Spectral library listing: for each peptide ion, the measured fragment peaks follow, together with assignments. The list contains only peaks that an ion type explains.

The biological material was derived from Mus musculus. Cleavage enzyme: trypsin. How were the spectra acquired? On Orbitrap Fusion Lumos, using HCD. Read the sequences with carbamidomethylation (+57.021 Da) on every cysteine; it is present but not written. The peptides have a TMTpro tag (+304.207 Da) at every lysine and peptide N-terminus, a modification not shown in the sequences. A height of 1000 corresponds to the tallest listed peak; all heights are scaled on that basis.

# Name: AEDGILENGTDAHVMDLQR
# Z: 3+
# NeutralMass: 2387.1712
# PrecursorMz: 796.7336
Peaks
102.05  53 <E immonium>
110.07  521 <H immonium>
175.12  214 <y1>
181.11  59 <internal AH-CO>
209.10  94 <internal AH>
209.14  67 <internal HV-CO>
215.14  40 <internal LE-CO>
237.13  84 <internal HV>
243.13  60 <internal LE>
286.15  64 <y2-NH3>
303.18  68 <y2>
305.21  130 <cleaved tag>
376.25  94 <b1>
416.26  499 <y3>
449.73  159 <y7^2>
483.20  44 <internal HVMD>
485.25  52 <y8^2>
505.29  101 <b2>
531.29  144 <y4>
602.31  54 <b3-H2O>
620.32  238 <b3>
662.33  498 <y5>
677.34  899 <b4>
761.40  509 <y6>
762.44  289 <a5>
790.43  1000 <b5>
898.46  302 <y7>
903.51  282 <b6>
969.49  268 <y8>
1032.56  145 <b7>
1084.52  171 <y9>
1146.60  40 <b8>
1242.60  183 <y11>
1356.63  119 <y12>
1357.63  127 <y12+i>
1485.68  84 <y13>
Conf.: secure, 99%